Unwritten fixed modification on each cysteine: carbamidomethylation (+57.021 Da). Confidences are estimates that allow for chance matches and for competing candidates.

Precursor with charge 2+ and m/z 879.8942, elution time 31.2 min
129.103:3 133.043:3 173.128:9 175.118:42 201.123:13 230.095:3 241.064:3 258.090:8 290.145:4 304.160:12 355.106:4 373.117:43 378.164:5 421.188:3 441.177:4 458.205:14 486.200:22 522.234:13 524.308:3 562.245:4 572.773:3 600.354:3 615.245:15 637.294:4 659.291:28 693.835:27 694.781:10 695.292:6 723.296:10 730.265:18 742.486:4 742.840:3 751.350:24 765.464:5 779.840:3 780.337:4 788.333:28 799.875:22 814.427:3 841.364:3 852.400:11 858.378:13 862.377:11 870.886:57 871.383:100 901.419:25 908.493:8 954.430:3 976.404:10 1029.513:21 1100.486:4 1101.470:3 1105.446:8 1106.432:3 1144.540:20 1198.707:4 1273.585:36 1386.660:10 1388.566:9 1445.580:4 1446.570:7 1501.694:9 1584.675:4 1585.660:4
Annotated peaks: 133.043 -> a1+ | 175.118 -> y1+ | 230.095 -> a2+ | 258.090 -> b2+ | 290.145 -> y2+ | 355.106 -> b3-H2O+ | 373.117 -> b3+ | 421.188 -> y3+ | 458.205 -> a4+ | 486.200 -> b4+ | 522.234 -> y4+ | 572.773 -> y9++ | 615.245 -> b5+ | 637.294 -> y10++ | 659.291 -> y5+ | 693.835 -> y11++ | 730.265 -> b6+ | 742.840 -> y12-NH3++ | 751.350 -> y12++ | 788.333 -> y6+ | 799.875 -> y13++ | 870.886 -> p-H2O++ | 871.383 -> p-NH3++ | 901.419 -> y7+ | 954.430 -> b8-NH3+ | 1029.513 -> y8+ | 1100.486 -> b9+ | 1144.540 -> y9+ | 1273.585 -> y10+ | 1386.660 -> y11+ | 1501.694 -> y12+ | 1584.675 -> b13+
Likeliest peptide: CPDIEDKIEHTMDR (0.99)
Modified residues: only the fixed ones
Theoretical neutral mass: 1757.7713 Da
Bonds covered: 13 of 13
Protein's organism: Psylliodes chrysocephalus
Residues the ladder does not order: none

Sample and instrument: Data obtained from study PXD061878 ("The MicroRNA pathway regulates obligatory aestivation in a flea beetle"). Sample: Psylliodes chrysocephalus. Sample conditions: material: whole body, adult females (pool of 4). enzyme=trypsin. The fragmentation method was HCD, and the measurements were made on Q Exactive.